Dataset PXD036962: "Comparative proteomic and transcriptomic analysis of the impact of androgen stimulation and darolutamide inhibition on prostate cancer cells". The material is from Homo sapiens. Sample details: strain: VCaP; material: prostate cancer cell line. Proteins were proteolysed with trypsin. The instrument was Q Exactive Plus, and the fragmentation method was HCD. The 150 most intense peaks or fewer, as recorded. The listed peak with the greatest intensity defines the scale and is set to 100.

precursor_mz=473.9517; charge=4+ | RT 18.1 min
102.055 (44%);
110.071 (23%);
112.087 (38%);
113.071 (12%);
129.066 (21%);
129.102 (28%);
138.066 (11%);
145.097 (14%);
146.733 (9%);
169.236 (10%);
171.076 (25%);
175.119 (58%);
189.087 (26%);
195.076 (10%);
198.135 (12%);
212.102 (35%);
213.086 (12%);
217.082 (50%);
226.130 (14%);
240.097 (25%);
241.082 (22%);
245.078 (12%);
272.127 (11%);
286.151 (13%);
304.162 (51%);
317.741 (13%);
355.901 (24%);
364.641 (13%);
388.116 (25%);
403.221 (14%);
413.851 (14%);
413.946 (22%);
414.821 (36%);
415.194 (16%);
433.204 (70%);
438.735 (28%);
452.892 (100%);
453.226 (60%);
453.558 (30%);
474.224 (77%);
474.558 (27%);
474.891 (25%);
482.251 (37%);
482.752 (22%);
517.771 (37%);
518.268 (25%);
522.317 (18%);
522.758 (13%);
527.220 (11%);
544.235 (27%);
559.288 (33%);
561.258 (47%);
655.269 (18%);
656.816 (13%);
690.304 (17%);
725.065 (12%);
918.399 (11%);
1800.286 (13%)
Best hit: TDEM[Oxidation]THKETNEQEER
Assignment confidence: very likely
Modified residues: oxidation on M4
Formula: C73H117N23O34S
Calculated monoisotopic mass: 1891.7854 Da
Error: -4.1 ppm
Bond coverage: 6 of 14
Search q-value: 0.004
Protein: Protein ELYS (AHCTF1, Q8WYP5)
Taxon: Homo sapiens
Precursor neutral mass: 1891.778 Da
Labelled peaks: imm. E 102.06, imm. H 110.07, imm. R-NH3 112.09, y1 175.12, a2 189.09, b2 217.08, y4-H2O++ 272.13, y2-H2O 286.15, y2 304.16, y3-H2O 415.19, y3 433.20, y4-NH3 544.24, y4 561.26, y5 690.30